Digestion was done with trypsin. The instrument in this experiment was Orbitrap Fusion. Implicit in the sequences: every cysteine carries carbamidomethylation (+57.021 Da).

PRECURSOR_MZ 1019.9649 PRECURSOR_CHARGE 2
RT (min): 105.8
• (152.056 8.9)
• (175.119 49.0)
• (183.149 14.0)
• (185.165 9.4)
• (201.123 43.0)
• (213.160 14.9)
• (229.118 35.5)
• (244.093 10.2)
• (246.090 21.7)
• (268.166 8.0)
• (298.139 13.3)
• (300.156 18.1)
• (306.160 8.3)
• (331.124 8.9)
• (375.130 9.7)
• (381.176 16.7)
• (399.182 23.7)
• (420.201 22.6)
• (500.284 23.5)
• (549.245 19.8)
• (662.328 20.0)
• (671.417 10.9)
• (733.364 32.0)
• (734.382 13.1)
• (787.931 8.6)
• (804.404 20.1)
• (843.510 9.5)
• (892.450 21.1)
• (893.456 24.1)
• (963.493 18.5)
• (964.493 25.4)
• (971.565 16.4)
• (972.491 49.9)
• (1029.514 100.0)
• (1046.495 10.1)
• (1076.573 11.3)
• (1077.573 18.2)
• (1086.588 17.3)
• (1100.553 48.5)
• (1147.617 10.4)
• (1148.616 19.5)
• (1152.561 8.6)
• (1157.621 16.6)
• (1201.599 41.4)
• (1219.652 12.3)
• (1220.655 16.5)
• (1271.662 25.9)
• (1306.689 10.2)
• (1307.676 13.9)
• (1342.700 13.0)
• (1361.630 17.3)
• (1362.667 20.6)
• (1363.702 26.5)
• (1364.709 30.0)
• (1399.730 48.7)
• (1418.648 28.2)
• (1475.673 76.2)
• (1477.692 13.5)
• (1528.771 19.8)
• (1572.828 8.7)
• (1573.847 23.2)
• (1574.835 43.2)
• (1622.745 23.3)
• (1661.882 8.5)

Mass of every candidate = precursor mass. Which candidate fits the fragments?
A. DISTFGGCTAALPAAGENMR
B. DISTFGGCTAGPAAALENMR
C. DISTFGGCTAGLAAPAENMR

Answer: B
The b and y ions that match come to 12 for A, 16 for B and 13 for C.

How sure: very strong, 99%
Fragment ions:
- 175.119: y1
- 201.123: a2
- 229.118: b2
- 244.093: int. EN
- 246.090: int. NM
- 298.139: b3-18
- 306.160: y2
- 375.130: int. ENM
- 420.201: y3
- 549.245: y4
- 662.328: y5
- 733.364: y6
- 804.404: y7
- 972.491: y9
- 1029.514: y10
- 1100.553: y11
- 1201.599: y12
- 1361.630: y13
- 1418.648: y14
- 1475.673: y15
- 1622.745: y16
Likely interfering peptide: VLADLEGANADQTAGINIVR/2 at m/z 1020.54, with b2 213.160, y6 671.417, y8 843.510, y9 971.565, y10 1086.588, y11 1157.621, y12 1271.662, y13 1342.700, y14 1399.730, y15 1528.771